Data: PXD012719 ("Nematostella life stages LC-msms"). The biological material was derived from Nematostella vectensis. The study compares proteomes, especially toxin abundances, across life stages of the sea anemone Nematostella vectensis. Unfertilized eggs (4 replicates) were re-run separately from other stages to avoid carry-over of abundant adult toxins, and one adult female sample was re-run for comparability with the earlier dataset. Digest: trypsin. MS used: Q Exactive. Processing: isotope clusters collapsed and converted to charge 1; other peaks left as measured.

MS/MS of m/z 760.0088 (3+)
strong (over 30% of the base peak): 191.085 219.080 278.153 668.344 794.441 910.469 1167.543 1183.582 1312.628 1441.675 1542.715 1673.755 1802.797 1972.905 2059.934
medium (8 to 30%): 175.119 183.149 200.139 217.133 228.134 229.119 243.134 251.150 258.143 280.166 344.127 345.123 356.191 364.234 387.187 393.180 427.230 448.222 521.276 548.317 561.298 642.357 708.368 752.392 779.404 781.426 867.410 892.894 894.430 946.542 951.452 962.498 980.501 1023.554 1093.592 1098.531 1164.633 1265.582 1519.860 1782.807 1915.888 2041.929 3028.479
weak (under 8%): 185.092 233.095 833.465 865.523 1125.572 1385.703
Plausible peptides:
1. SMSGIEMTEEC(cam)IELFKDMK	0.99
PTMs: carbamidomethylation on C11 | Calculated mass: 2277.0037 Da | Precursor mass error: +0.4 ppm | Share of listed intensity explained: 63% | Bond coverage: 16 of 18 | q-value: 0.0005 | Taxon: Nematostella vectensis | Precursor neutral mass: 2277.005 Da | Stretches of unproven order: S1-M2, M18-K19
Assignments:
m/z 191.085: a2
m/z 219.080: b2
m/z 233.095: int(MT)
m/z 243.134: int(IE)
m/z 258.143: int(SGI)
m/z 278.153: y2
m/z 345.123: b4-H2O
m/z 387.187: int(SGIE)
m/z 393.180: y3
m/z 521.276: y4
m/z 668.344: y5
m/z 781.426: y6
m/z 892.894: y14-H2O++
m/z 910.469: y7
m/z 1023.554: y8
m/z 1183.582: y9
m/z 1312.628: y10
m/z 1441.675: y11
m/z 1542.715: y12
m/z 1673.755: y13
m/z 1802.797: y14
m/z 1915.888: y15
m/z 1972.905: y16
m/z 2041.929: y17-H2O
m/z 2059.934: y17